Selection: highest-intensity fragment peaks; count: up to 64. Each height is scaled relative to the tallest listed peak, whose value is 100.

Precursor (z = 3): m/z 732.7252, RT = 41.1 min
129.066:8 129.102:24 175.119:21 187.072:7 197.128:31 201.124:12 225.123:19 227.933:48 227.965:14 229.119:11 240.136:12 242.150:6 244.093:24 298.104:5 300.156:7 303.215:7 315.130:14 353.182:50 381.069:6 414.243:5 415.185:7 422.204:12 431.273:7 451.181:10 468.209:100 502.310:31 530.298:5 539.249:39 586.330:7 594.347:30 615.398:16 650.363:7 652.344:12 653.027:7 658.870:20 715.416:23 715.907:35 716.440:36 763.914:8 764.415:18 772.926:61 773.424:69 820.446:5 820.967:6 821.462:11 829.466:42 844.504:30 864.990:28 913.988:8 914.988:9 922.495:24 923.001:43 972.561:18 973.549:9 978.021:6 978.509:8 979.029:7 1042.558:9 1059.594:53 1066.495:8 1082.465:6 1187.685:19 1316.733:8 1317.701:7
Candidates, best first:
1) (-17.03)-QIQDAIDLEKSQQTLAQKR (prob. 0.99)
Elemental formula: C93H158N28O33
Theoretical neutral mass: 2195.1546 Da
Intensity explained: 79%
Bond coverage: 17 of 18
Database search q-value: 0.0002
Neutral mass: 2195.154 Da
Residues whose order the peaks leave open: Q1-I2
Peaks accounted for: 468.209 b4 | 773.424 y13++ isotope | 772.926 y13++ | 1059.594 y9 | 353.182 b3 | 923.001 y16++ isotope | 829.466 y14++ | 539.249 b5 | 716.440 y6 | 197.128 a2 | 502.310 y4 | 844.504 y7 | 594.347 y10++ | 864.990 y15++ | 244.093 internal-QD | 922.495 y16++ | 715.416 y12++ | 175.119 y1 | 658.870 y11++ | 225.123 b2 | 1187.685 y10 | 764.415 y13-NH3++ | 972.561 y8 | 615.398 y5 | 315.130 internal-QDA | 201.124 internal-ID-CO | 229.119 internal-ID | 451.181 b4-NH3 | 1042.558 y9-NH3 | 913.988 y16-NH3++ | 763.914 y13-H2O++ | 1316.733 y11 | 415.185 internal-DAID | 431.273 y3 | 650.363 y11-NH3++ | 303.215 y2 | 300.156 internal-DAI | 187.072 internal-DA | 978.021 y17-NH3++ | 242.150 internal-IQ | 530.298 y9++ | 414.243 y3-NH3

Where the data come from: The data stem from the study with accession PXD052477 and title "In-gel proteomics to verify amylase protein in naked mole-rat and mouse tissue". The study's record names Mus musculus and Heterocephalus glaber. The sample: extract: in-gel tryptic digest. Protease for the digest: trypsin. Data were collected with HCD fragmentation on Orbitrap Exploris 480.